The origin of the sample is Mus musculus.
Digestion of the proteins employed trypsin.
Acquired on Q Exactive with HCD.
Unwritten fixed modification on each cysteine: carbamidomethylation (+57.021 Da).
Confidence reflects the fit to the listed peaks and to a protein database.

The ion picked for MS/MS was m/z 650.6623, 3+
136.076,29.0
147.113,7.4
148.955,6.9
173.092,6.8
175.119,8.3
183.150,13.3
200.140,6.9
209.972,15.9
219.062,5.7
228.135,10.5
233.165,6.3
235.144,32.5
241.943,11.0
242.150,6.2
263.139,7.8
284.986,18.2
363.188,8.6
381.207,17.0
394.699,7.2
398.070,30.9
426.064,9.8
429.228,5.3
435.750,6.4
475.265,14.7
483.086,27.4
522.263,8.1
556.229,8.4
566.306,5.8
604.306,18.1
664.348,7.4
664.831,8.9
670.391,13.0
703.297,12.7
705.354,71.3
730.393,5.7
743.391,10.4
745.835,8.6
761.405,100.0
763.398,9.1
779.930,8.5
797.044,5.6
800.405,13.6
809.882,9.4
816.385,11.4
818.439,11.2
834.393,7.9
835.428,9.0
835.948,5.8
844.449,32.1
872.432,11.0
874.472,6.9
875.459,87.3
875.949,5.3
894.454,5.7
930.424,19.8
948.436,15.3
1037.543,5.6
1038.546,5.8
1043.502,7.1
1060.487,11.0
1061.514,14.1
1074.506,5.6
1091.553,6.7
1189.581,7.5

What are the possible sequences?
* EAGCRFINLQPSTLTDK (0.99)

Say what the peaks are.
147.11 is y1; 363.19 is y3; 664.35 is y6; 761.41 is y7; 381.21 is y7 2+; 875.46 is y15 2+; 834.39 is b7; 948.44 is b8; 1061.51 is b9; 1189.58 is b10; 743.39 is y7-H2O; 872.43 is y8-NH3; 556.23 is b5-H2O; 703.30 is b6-H2O; 816.39 is b7-H2O; 930.42 is b8-H2O; 1043.50 is b9-H2O; 522.26 is b9-H2O 2+; 173.09 is a2

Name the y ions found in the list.
y1, y3, y6, y7 and y15.

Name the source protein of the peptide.
Outer mitochondrial transmembrane helix translocase (Atad1, Q9D5T0), residues 149 to 165.